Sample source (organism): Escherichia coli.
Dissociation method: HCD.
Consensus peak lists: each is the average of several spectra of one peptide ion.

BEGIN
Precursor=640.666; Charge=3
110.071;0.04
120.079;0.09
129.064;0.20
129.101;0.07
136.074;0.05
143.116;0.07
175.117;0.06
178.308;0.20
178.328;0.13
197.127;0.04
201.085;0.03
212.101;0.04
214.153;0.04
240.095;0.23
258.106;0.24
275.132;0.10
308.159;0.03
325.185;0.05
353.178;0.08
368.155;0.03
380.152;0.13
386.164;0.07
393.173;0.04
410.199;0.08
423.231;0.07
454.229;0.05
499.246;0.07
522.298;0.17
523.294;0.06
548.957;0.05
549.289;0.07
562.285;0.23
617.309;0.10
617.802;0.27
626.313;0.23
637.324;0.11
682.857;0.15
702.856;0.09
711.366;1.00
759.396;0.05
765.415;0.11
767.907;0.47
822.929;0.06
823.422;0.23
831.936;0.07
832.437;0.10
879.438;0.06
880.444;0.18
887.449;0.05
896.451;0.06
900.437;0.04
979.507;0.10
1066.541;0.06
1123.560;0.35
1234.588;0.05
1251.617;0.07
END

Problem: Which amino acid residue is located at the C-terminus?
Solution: Arginine (R)

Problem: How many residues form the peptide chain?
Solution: A total of 18 residues.

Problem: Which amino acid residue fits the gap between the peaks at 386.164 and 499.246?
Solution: The separation is 113.082, consistent with leucine or isoleucine (L/I) at residue mass 113.084.

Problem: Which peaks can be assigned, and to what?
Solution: 711.37: y13++, 767.91: y14++, 1123.56: y10, 617.80: y11-NH3++, 258.11: b3, 626.31: y11++, 240.10: b3-H2O, 562.29: y10++, 823.42: y15-NH3++, 129.06: b2, 880.44: y7, 522.30: y4, 682.86: y12++, 637.32: y5, 765.42: y6, 617.31: y11-H2O++, 832.44: y15++ isotope, 979.51: y8, 702.86: y13-NH3++, 120.08: F immonium, 1251.62: y11, 831.94: y15++, 423.23: y3, 386.16: b4, 499.25: b5, 175.12: y1, 1066.54: y9, 896.45: y16++, 523.29: y4 isotope, 1234.59: y11-NH3, 887.45: y16-H2O++, 759.40: y14-NH3++, 201.09: int(AE), 368.16: b4-H2O

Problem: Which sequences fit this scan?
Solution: GAEQLGLQGSVDKDVFTR
Confidence: 0.99

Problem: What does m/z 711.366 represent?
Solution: At m/z 711.366: y13++, corresponding to the last 13 residues (GLQGSVDKDVFTR), charge 2+.

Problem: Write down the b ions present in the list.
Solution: b2, b3, b4 and b5.

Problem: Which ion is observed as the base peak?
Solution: The peak at m/z 711.366 comes from y13++, that is, the last 13 residues (GLQGSVDKDVFTR), charge 2+.